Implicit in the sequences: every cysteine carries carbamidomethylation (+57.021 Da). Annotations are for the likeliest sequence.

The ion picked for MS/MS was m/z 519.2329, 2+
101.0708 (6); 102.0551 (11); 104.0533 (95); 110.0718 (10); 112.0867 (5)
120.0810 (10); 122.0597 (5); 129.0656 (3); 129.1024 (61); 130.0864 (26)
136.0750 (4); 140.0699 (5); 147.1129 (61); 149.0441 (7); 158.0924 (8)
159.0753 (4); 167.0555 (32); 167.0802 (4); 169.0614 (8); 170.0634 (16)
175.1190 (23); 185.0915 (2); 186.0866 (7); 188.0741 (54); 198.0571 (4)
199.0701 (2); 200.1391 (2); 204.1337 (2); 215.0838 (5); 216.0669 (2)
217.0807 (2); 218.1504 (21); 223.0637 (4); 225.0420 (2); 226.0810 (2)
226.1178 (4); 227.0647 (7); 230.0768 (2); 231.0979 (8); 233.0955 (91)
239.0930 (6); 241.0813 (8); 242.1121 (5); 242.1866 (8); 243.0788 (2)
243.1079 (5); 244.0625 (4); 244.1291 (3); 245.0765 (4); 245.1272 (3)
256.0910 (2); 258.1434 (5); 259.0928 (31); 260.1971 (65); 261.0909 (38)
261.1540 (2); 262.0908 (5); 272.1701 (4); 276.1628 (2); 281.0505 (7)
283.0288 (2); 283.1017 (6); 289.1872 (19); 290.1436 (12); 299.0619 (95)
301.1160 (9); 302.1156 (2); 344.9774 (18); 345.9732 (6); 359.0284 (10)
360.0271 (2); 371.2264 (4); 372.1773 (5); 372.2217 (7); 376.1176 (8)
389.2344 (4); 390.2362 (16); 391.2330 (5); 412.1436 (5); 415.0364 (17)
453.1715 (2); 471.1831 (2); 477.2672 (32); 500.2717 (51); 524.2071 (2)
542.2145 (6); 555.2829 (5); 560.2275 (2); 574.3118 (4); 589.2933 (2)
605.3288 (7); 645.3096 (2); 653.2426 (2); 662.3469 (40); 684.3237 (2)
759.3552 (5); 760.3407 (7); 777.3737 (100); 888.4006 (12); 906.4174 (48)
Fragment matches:
101.0708 imm(Q)
102.0551 imm(E)
104.0533 imm(M)
129.1024 y1-H2O
130.0864 y1-NH3
147.1129 y1
158.0924 int. GQ-CO
186.0866 int. GQ
200.1391 y2-H2O
217.0807 int. EN[Deamidated]-CO
218.1504 y2
226.1178 int. TAA-H2O
227.0647 int. EN[Deamidated]-H2O
233.0955 a2
243.0788 b2-H2O
244.1291 int. TAA
245.0765 int. EN[Deamidated]
261.0909 b2
289.1872 y3
301.1160 int. N[Deamidated]GQ
372.2217 y4-H2O
376.1176 b3
390.2362 y4
477.2672 y5
605.3288 y6
662.3469 y7
760.3407 y8-NH3
777.3737 y8
888.4006 y9-H2O
906.4174 y9
Best match: MEN[Deamidated]GQSTAAK
Match confidence: very strong, 99%
Close rivals: none close
Theoretical neutral mass: 1036.4495 Da
Backbone bonds with an ion: 9 of 9
Protein: Poly(U)-binding-splicing factor PUF60 (PUF60, Q9UHX1)
Residues: 44-53
Organism: Homo sapiens
Measured neutral mass: 1036.451 Da
Order taken from the database: none

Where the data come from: Species of origin: Homo sapiens. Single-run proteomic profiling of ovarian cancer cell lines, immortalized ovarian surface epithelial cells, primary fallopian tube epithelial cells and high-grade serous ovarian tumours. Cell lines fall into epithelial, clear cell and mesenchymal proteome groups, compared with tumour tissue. The sample: material: cell line; strain: A2780CP70. Proteins were cut into peptides with trypsin. Peptides were fragmented with HCD.